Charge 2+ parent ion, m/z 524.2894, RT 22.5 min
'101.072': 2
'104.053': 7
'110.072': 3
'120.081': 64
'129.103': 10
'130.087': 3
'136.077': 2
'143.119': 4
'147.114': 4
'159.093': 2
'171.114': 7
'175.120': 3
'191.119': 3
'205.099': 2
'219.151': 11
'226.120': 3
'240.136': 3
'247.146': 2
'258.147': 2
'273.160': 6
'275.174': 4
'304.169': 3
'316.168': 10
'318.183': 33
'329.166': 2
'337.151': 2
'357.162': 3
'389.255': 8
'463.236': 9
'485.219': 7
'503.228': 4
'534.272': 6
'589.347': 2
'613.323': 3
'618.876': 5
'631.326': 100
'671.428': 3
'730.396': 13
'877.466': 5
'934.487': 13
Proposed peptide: LGFVPAGMQK, almost certain
Mods: none
Precursor mass error: +5.7 ppm
Cleavages seen: 8 of 9
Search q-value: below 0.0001
Stretches of unproven order: G7-M8
Ion assignments: [(147.11, "y1"), (275.17, "y2"), (463.24, "y4"), (534.27, "y5"), (631.33, "y6"), (316.17, "y6 2+"), (730.40, "y7"), (877.47, "y8"), (934.49, "y9"), (171.11, "b2"), (318.18, "b3"), (129.10, "y1-H2O"), (130.09, "y1-NH3"), (258.15, "y2-NH3"), (143.12, "a2"), (205.10, "internal GF"), (219.15, "internal FV-CO"), (226.12, "internal PAG"), (247.15, "internal FV"), (304.17, "internal GFV"), (357.16, "internal PAGM"), (485.22, "internal PAGMQ"), (101.07, "imm(Q)"), (104.05, "imm(M)"), (120.08, "imm(F)")]

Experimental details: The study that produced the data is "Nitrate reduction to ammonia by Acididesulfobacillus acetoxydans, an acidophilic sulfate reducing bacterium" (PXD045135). Sample from Acididesulfobacillus acetoxydans. The sample: strain: DSM 29876; material: cells; medium: anoxic basal medium with glycerol and yeast extract; time: mid-exponential phase; treatment: nitrate as electron acceptor (20 mM nitrate). The sample was digested using trypsin. Acquisition details: instrument Orbitrap Exploris 480, fragmentation HCD.